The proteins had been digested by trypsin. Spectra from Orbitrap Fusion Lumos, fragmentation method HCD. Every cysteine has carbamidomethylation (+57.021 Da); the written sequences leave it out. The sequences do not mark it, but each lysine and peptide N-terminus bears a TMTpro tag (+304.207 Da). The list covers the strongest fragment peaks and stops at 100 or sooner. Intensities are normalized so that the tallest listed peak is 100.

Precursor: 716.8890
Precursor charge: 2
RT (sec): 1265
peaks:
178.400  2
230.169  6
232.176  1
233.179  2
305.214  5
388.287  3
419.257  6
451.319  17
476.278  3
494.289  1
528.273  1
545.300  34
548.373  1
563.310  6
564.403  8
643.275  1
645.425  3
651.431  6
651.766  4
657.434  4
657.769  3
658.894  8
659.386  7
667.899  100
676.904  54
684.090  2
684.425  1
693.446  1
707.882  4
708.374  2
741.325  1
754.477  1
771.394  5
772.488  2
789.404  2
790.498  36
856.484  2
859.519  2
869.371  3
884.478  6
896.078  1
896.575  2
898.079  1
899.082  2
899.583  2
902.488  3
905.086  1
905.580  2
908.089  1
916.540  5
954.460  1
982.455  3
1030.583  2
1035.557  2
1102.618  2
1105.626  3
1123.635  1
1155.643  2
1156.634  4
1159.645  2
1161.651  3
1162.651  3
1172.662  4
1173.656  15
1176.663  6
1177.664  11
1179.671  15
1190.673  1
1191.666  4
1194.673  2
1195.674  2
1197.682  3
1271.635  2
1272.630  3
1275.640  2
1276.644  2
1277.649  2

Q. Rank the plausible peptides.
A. {"NGS(+79.97)PEIK": 0.99}

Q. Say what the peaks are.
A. 667.899 p-H3PO4^2, 790.498 y4, 545.300 b3-H3PO4, 451.319 y1, 564.403 y2, 884.478 b6-H3PO4, 419.257 b1, 771.394 b5-H3PO4, 916.540 y6-H3PO4, 305.214 intact tag, 707.882 p-H2O^2, 476.278 b2, 869.371 b5, 982.455 b6, 708.374 p-NH3^2, 859.519 y5-H3PO4, 772.488 y4-H2O, 643.275 b3, 693.446 y3, 954.460 a6

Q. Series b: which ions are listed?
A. b1, b2, b3, b5 and b6.

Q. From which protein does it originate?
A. Histone-lysine N-methyltransferase NSD2 (NSD2, O96028), residues 119 to 125.

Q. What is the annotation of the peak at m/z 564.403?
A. The signal at m/z 564.403 corresponds to y2, namely the last 2 residues (IK), charge 1+.

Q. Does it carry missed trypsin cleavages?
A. None were missed.